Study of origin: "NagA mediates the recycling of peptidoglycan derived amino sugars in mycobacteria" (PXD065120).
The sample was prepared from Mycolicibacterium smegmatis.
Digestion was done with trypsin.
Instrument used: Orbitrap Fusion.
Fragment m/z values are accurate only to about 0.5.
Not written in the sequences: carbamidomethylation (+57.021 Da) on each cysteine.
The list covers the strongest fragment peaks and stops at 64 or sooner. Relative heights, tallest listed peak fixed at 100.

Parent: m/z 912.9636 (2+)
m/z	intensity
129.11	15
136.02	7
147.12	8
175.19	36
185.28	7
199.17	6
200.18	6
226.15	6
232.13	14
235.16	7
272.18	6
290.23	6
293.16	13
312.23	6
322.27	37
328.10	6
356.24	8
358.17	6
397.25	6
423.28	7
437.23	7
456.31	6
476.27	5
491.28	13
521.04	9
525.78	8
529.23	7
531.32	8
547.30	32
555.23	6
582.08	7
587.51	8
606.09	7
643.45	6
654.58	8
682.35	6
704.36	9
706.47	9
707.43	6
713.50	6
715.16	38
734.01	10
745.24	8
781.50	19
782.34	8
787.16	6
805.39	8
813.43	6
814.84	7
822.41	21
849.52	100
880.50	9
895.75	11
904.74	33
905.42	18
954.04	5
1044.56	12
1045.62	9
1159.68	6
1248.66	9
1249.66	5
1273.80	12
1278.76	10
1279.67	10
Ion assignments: y1 (175.19), y5 (547.30), y10 (1044.56), y11 (1159.68), y13++ (715.16), b4 (397.25), b7 (781.50), b8 (880.50), b12 (1278.76), y3-NH3 (358.17), b7 iso1 (782.34), y10 iso1 (1045.62), b12 iso1 (1279.67)
Assignment: SGHDRIDVAVIDTAAER
Reliability: 99%
Mods: none; Mass error: +0.0 ppm; Neutral mass: 1823.913 Da; Stretches of unproven order: S1-D4, R5-I6, A9-D12, T13-E16